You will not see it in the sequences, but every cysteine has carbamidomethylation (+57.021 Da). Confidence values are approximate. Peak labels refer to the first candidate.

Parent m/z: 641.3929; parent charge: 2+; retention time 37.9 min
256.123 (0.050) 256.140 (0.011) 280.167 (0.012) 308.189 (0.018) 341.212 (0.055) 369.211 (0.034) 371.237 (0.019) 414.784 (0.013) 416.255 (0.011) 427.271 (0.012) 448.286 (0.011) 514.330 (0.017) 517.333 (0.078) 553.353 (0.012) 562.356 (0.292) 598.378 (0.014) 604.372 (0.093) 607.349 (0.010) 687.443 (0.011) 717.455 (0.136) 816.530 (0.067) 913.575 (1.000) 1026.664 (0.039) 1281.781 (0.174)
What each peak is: 256.123 -> b3, 369.211 -> b4, 448.286 -> y8-H2O^2+, 553.353 -> y10-H2O^2+, 562.356 -> y10^2+, 604.372 -> y5, 717.455 -> y6, 816.530 -> y7, 913.575 -> y8, 1026.664 -> y9, 1281.781 -> parent
Assignment: SAPLPVISTLKR, probability 0.99
Modifications: none; Precursor error: -8.1 ppm; Explained intensity: 87%; Precursor neutral mass: 1280.771 Da

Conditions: Enzyme: trypsin.